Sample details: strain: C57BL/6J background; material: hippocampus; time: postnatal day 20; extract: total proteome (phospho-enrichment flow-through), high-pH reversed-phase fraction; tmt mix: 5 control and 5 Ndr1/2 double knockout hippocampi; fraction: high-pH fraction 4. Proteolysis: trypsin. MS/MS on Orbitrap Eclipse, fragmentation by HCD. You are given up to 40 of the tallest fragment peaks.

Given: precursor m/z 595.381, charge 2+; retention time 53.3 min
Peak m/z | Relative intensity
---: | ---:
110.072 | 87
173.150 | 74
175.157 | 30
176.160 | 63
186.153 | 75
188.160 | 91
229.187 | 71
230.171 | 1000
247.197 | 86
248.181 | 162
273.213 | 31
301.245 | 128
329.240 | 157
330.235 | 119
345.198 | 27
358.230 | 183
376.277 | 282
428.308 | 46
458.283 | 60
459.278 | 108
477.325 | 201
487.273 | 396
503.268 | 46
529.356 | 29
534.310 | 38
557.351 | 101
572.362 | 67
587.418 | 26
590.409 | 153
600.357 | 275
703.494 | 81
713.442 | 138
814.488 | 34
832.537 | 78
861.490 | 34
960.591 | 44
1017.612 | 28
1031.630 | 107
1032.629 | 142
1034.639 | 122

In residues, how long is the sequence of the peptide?
Number of residues: 7.

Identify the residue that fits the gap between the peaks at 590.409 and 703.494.
Difference 113.085, in line with leucine or isoleucine (L/I) (residue mass 113.084).

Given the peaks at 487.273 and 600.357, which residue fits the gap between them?
Between the peaks lies a gap of 113.084, matching leucine or isoleucine (L/I), for which the residue mass is 113.084.

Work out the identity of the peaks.
230.171 tag ion | 273.213 a(1) | 330.235 a(2) | 358.230 b(2) | 376.277 y(1) | 459.278 a(3) | 477.325 y(2) | 487.273 b(3) | 572.362 a(4) | 590.409 y(3) | 600.357 b(4) | 703.494 y(4) | 713.442 b(5) | 814.488 b(6) | 832.537 y(5)

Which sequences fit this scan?
[+229.1629]-AGEILTK[+229.1629] - 98%

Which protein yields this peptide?
ATP-dependent translocase ABCB1 (Abcb1a, P21447), residues 776 to 782 (shared; other genes: 1).

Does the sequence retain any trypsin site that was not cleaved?
There are none.

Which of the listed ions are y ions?
y1, y2, y3, y4 and y5.

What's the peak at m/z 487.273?
What appears at m/z 487.273 is b(3), namely the first 3 residues (AGE), charge 1+.